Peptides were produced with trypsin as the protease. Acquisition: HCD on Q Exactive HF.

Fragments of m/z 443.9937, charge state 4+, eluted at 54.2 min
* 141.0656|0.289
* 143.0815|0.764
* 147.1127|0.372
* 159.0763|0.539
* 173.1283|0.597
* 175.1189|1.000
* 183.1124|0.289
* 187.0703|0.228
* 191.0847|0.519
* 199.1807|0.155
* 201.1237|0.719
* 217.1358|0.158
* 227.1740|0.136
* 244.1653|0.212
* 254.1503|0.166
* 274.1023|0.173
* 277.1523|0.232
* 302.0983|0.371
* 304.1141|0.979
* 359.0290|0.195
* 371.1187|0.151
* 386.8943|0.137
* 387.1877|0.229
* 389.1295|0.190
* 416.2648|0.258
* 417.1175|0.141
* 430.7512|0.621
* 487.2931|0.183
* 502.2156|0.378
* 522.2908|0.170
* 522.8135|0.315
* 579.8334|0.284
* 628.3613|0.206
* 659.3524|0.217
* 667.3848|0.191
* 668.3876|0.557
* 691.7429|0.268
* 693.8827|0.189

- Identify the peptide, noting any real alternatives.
  LSADDLNALIAHAHRR (confidence 99%)

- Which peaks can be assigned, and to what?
  175.1189 = y1 | 430.7512 = y7²⁺ | 487.2931 = y8²⁺ | 522.8135 = y9²⁺ | 579.8334 = y10²⁺ | 386.8943 = y10³⁺ | 693.8827 = y12²⁺ | 201.1237 = b2 | 387.1877 = b4 | 502.2156 = b5 | 522.2908 = y4-NH3 | 659.3524 = y5-NH3 | 183.1124 = b2-H2O | 254.1503 = b3-H2O | 173.1283 = a2 | 244.1653 = a3 | 141.0656 = internal-SA-H2O | 159.0763 = internal-SA | 187.0703 = internal-AD | 199.1807 = internal-LI-CO | 227.1740 = internal-LI | 274.1023 = internal-SAD | 302.0983 = internal-ADD | 389.1295 = internal-SADD

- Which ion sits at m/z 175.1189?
  m/z 175.1189 is assigned as y1, that is, the last residue (R), charge 1+.

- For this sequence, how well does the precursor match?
  Calc. m/z 443.9933, error +0.9 ppm.